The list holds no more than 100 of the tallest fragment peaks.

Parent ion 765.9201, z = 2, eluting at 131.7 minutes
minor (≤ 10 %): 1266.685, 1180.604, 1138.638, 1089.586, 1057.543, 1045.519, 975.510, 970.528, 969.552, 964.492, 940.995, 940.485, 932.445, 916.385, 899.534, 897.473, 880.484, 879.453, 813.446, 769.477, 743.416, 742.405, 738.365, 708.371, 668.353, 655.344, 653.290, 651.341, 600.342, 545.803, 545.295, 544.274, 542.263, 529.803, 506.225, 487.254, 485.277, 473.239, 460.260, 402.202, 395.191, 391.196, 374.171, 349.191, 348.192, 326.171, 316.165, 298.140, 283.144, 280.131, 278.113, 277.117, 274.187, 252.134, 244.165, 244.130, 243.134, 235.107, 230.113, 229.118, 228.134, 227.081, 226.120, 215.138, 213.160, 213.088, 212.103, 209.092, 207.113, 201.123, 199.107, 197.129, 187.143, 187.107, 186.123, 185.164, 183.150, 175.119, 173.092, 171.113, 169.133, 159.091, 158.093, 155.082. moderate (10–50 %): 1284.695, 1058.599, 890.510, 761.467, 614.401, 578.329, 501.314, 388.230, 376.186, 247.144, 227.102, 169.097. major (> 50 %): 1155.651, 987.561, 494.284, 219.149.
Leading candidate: FVEPAPEFLINVR 0.99
Mass error: +0.9 ppm | Share of listed intensity explained: 84% | Species: Aquifex aeolicus | Residues whose order the peaks leave open: F1-V2
Fragment ions: 175.119: y1; 274.187: y2; 388.230: y3; 501.314: y4; 614.401: y5; 761.467: y6; 890.510: y7; 987.561: y8; 494.284: y8(2+); 1058.599: y9; 529.803: y9(2+); 1155.651: y10; 578.329: y10(2+); 1284.695: y11; 247.144: b2; 376.186: b3; 473.239: b4; 544.274: b5; 158.093: y1-17; 969.552: y8-18; 970.528: y8-17; 485.277: y8-18(2+); 1266.685: y11-18; 219.149: a2; 348.192: a3; 169.097: int. PA; 199.107: int. EP-28; 201.123: int. VE-28; 209.092: int. EP-18; 227.102: int. EP; 228.134: int. IN; 229.118: int. VE; 277.117: int. EF; 280.131: int. EPA-18; 298.140: int. EPA; 326.171: int. VEP; 374.171: int. PEF; 395.191: int. EPAP; 487.254: int. PEFL; 542.263: int. PAPEF; 600.342: int. PEFLI; 655.344: int. PAPEFL

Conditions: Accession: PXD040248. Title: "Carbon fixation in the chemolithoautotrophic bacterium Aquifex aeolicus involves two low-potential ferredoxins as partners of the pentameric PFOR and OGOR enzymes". The sample originates from Aquifex aeolicus. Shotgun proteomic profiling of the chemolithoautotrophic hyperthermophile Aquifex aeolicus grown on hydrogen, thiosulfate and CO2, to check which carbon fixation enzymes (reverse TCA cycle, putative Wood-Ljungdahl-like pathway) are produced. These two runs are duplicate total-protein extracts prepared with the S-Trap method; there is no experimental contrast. The sample: strain: VF5; material: cells; medium: SME mineral medium with thiosulfate under H2/CO2; time: late exponential phase; extract: total protein extract (5% SDS), S-Trap digestion. For digestion, trypsin was used. Recorded with HCD fragmentation (instrument: Q Exactive).